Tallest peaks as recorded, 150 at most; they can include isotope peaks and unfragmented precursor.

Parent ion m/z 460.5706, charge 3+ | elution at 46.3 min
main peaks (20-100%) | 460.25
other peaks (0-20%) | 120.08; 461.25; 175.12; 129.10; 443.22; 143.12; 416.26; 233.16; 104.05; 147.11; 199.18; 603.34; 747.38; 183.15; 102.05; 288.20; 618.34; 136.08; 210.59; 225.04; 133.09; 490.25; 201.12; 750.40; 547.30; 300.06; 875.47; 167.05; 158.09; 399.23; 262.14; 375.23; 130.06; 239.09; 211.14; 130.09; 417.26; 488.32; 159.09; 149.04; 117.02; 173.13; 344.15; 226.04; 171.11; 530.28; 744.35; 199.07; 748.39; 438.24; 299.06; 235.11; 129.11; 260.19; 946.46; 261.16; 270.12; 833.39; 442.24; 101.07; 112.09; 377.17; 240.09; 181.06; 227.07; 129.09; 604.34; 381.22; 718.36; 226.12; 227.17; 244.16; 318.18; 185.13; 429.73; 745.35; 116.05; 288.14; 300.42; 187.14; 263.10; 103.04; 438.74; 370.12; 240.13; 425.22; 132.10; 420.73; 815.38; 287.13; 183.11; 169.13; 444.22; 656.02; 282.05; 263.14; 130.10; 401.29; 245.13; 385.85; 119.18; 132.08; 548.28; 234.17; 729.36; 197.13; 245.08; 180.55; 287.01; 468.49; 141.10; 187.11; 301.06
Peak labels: 175.12 (y1 +R) | 288.20 (y2 +I) | 416.26 (y3 +Q) | 547.30 (y4 +M) | 618.34 (y5 +A) | 747.38 (y6 +E) | 875.47 (y7 +K) | 438.24 (y7++) | 245.08 (b2 +ED) | 833.39 (b7) | 158.09 (y1-NH3) | 399.23 (y3-NH3) | 530.28 (y4-NH3) | 729.36 (y6-H2O) | 429.73 (y7-NH3++) | 227.07 (b2-H2O) | 744.35 (b6-H2O) | 815.38 (b7-H2O) | 102.05 (a1) | 101.07 (imm. Q) | 104.05 (imm. M) | 112.09 (imm. R-NH3) | 120.08 (imm. F) | 129.11 (imm. R) | 438.74 (y7++ isotope) | 745.35 (b6-H2O isotope)
Rank 1: EDFIKEAMQIR
Estimated probability: 0.99
Formula: C60H98N16O19S | Bonds covered: 8 of 10 | Species: Mus musculus | Order taken from the database: E1-D2, F3-I4
Apparently also in the isolation window: GLFIIDDK [z=2] - 147.11 (y1) | 171.11 (b2) | 318.18 (b3) | 377.17 (y3) | 490.25 (y4) | 750.40 (y6)

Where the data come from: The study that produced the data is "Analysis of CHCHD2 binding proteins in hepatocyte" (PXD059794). Sample from Mus musculus. The sample: material: primary hepatocytes; genotype: overexpression of human CHCHD2 (adenovirus); extract: co-immunoprecipitation eluate. Digestion: trypsin. The experiment used Q Exactive HF as its mass spectrometer.